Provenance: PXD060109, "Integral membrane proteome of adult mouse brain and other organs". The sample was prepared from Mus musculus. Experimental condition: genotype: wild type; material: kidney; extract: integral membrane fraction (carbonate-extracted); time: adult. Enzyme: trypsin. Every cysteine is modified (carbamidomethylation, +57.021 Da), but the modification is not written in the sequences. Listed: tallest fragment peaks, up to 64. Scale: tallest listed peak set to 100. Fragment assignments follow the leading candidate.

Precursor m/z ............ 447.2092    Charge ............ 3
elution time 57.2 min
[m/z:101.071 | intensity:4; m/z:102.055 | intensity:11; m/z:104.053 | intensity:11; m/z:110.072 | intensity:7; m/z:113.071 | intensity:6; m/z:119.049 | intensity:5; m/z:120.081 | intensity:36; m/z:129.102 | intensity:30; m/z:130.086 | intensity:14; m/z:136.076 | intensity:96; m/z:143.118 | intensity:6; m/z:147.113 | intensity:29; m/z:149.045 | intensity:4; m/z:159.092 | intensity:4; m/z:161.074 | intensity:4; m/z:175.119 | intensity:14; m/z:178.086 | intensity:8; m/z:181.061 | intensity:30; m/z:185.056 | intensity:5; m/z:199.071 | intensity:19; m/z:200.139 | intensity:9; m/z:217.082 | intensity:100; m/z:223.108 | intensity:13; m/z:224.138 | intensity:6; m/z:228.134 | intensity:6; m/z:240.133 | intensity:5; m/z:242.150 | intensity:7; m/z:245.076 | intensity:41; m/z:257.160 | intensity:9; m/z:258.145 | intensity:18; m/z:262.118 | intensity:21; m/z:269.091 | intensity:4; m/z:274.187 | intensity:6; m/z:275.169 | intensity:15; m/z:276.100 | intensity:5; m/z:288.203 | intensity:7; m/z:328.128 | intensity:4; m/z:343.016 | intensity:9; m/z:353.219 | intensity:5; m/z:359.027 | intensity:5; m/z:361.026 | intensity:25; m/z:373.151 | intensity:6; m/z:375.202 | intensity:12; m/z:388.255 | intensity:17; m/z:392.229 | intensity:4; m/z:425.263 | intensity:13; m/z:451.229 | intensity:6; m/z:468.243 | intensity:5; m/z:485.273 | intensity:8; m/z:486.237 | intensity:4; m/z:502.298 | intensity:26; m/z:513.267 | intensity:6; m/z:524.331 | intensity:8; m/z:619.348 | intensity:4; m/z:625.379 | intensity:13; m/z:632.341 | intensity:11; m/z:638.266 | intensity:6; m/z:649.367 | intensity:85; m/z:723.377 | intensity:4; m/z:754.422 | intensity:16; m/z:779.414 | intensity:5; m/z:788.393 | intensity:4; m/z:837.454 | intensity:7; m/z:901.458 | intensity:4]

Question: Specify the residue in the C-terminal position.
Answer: Residue: arginine (R).

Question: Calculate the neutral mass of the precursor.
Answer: Computed: 1338.606 Da. Method: (m/z − 1.00728) × 3.

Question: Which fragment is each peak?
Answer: 102.055 -> imm. E | 104.053 -> imm. M | 110.072 -> imm. H | 136.076 -> imm. Y | 175.119 -> y1 | 223.108 -> a2 | 276.100 -> int. SGM | 288.203 -> y2 | 425.263 -> y3 | 451.229 -> y7++ | 524.331 -> y4 | 625.379 -> y5 | 754.422 -> y6 | 837.454 -> y7-CH4SO | 901.458 -> y7

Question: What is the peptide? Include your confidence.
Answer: YSGMM(+15.99)ETVHIR [very strong, 98%]

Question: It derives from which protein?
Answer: Unconventional myosin-VIIb (Myo7b, Q99MZ6), residues 677 to 687.

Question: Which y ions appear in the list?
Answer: y1, y2, y3, y4, y5, y6 and y7.

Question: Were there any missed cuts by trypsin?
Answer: Zero.

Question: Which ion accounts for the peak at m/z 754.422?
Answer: The peak at m/z 754.422 belongs to y6, i.e. the last 6 residues (ETVHIR), charge 1+.